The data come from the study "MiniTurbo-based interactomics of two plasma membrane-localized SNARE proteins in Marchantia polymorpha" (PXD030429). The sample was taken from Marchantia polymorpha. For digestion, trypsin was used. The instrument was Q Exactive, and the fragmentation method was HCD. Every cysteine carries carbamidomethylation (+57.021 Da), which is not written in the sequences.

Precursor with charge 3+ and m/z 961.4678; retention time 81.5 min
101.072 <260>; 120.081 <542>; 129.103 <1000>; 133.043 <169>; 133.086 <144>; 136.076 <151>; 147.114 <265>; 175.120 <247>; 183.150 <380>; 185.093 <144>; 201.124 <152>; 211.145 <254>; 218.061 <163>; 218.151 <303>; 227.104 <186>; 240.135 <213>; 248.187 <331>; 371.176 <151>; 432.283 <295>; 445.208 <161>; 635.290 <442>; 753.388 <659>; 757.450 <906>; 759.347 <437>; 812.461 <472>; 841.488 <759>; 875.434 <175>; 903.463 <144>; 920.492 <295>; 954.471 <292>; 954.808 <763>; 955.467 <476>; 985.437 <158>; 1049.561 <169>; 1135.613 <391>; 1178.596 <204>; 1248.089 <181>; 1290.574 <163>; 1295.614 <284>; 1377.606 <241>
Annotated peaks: 147.114 y1, 218.151 y2, 432.283 y4, 757.450 y7, 920.492 y8, 1135.613 y10, 1295.614 y11, 753.388 y13++, 218.061 b2, 759.347 b7, 985.437 b9, 1290.574 b12, 1377.606 b13, 129.103 y1-H2O, 201.124 y2-NH3, 371.176 b7-H2O++, 955.467 precursor-H2O+++, 183.150 internal LP-CO, 185.093 internal SP, 211.145 internal LP, 227.104 internal PE, 445.208 internal PEFA, 101.072 immonium Q, 120.081 immonium F, 133.043 immonium C(cam), 136.076 immonium Y
Putative peptide: GCGQDKLPEFASSPICSQYPDITIAK
Probability correct: 90%
Other contenders: n/a
Formula: C125H196N32O42S2 | Theoretical neutral mass: 2881.3626 Da | Error: +6.6 ppm | Explained intensity: 65% | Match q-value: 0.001 | Observed mass: 2881.382 Da | Order taken from the database: G1-C2, G3-L7, P8-E9, F10-S12, P14-I15, S17-Q18, P20-I22, T23-I24